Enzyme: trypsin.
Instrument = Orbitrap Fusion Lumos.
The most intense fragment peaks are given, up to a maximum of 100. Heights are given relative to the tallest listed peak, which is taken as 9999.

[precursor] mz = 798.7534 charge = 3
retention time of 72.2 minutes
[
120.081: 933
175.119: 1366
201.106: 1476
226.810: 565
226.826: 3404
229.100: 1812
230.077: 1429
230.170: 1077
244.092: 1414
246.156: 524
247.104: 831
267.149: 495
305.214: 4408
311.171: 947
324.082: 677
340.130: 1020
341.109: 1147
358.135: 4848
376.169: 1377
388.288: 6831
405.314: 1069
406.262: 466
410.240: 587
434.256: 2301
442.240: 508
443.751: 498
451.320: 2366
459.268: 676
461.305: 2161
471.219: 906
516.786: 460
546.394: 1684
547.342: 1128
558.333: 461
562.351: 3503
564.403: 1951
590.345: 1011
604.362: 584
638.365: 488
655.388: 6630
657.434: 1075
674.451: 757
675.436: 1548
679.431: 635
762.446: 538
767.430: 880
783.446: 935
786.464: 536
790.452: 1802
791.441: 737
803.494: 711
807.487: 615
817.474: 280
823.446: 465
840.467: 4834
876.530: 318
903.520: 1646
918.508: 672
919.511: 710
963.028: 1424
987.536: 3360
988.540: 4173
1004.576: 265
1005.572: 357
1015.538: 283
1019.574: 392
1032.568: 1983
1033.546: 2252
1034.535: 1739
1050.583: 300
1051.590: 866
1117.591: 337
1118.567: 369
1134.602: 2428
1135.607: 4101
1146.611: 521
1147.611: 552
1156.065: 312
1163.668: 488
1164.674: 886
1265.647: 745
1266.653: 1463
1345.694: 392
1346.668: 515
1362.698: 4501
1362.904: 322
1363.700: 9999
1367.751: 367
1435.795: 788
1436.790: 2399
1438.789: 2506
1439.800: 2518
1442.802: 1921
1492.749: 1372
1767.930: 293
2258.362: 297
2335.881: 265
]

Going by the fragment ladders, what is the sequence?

The precursor, m/z 798.7534 with charge state 3+, has neutral mass 2393.238 Da.

We read the y series from the C-terminus, starting from water plus a proton (19.018):
y1 175.119: +156.101 = R
y2 246.156: +71.037 = A
y4 459.268: +213.112 = possibly G + R, or N + V
y5 558.333: +99.065 = V
y6 655.388: +97.055 = P
y7 783.446: +128.058 = Q
y8 840.467: +57.021 = G
y9 987.536: +147.069 = F
y10 1134.602: +147.066 = F
y11 1265.647: +131.045 = M
y12 1362.698: +97.051 = P
From: last y ion; to: whole peptide (MH+); difference: 1031.55 = a stretch that the mass alone does not identify

Start at 1.007 (a proton) and follow the b series from the N-terminus:
b2 230.077: +229.070 = possibly D + N
b3 358.135: +128.058 = Q
b4 471.219: +113.084 = L/I
b5 903.520: +432.301 = K(+304.21)
b6 1032.568: +129.048 = E

The steps fix <229.070>QLK(tmtpro)EPMFFGQPV<213.112>AR, where a mass stands for residues that they leave open. L stands for leucine or isoleucine, which have the same mass.

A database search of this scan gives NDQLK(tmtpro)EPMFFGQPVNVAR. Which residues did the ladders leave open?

- ND: calculated 229.070, observed 229.070
- NV: calculated 213.111, observed 213.112
Total: 2393.249 Da calculated, 2393.238 Da from the precursor.

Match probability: 99%
Fragment ions:
175.119  y1
246.156  y2
459.268  y4
558.333  y5
655.388  y6
783.446  y7
840.467  y8
987.536  y9
1134.602  y10
1265.647  y11
1362.698  y12
230.077  b2
358.135  b3
471.219  b4
903.520  b5
1032.568  b6
516.786  b6++
442.240  y4-NH3
638.365  y6-NH3
823.446  y8-NH3
341.109  b3-NH3
443.751  b5-NH3++
1015.538  b6-NH3
311.171  PVN internal
376.169  PMF internal
410.240  PVNV internal
674.451  QLK(tmtpro) internal
675.436  LK(tmtpro)E internal
803.494  QLK(tmtpro)E internal
120.081  imm F
305.214  intact tag
988.540  y9 13C